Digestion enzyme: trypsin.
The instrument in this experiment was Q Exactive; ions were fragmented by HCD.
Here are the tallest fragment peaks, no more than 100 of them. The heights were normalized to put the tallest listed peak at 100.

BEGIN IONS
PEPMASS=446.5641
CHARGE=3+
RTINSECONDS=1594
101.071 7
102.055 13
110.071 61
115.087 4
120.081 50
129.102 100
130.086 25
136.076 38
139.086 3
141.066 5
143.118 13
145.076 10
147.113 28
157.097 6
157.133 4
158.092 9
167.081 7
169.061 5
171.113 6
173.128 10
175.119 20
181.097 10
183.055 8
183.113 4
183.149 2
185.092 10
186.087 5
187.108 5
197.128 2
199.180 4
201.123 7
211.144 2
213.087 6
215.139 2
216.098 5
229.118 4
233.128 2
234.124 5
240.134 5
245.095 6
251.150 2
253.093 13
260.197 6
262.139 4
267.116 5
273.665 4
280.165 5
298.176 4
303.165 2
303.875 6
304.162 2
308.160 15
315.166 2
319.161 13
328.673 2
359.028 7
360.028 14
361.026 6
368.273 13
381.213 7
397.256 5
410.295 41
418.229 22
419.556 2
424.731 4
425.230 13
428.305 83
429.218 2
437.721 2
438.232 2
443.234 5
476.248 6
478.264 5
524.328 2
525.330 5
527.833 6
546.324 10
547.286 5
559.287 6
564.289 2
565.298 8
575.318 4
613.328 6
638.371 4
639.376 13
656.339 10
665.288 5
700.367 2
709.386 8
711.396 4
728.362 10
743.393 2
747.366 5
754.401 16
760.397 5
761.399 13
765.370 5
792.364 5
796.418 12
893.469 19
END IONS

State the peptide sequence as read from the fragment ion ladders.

The precursor's neutral mass is 1336.670 Da, given m/z 446.5641 and charge 3+.

Beginning at water plus a proton (19.018), read the y ions from the C-terminus:
y1 147.113: +128.095 = K
y2 262.139: +115.026 = D
y3 319.161: +57.022 = G
y4 418.229: +99.068 = V
y5 546.324: +128.095 = K
y6 709.386: +163.062 = Y
y7 796.418: +87.032 = S
y8 893.469: +97.051 = P
Interval from the last y ion to the full peptide (MH+): 444.21 = an unresolved gap

b ions, from the N-terminus, starting at a proton (1.007):
b2 245.095: +244.088 = possibly D + E, or M(+15.99) + P
b 792.364: +547.269 = an unresolved gap

From b 245.095, y 893.469 and the neutral mass: 200.12 = possibly L/I + S, or T + V

Reading, N- to C-terminus: {244.088}{200.12}PSYKVGDK (unresolved stretches are given as masses).

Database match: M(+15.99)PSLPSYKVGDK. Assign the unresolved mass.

M(+15.99)P weighs 244.088, for the gap of 244.088.
SL weighs 200.116, for the gap of 200.12.
Total: 1336.670 Da calculated, 1336.670 Da from the precursor.

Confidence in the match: near certain, 99%
Matched peaks: 147.113 [y1]; 262.139 [y2]; 319.161 [y3]; 418.229 [y4]; 546.324 [y5]; 273.665 [y5²⁺]; 709.386 [y6]; 796.418 [y7]; 893.469 [y8]; 245.095 [b2]; 792.364 [b7]; 129.102 [y1-H2O]; 130.086 [y1-NH3]; 438.232 [y8-H2O²⁺]; 181.097 [b2-CH4SO]; 381.213 [b4-CH4SO]; 478.264 [b5-CH4SO]; 565.298 [b6-CH4SO]; 728.362 [b7-CH4SO]; 425.230 [p-CH4SO³⁺]; 136.076 [imm. Y]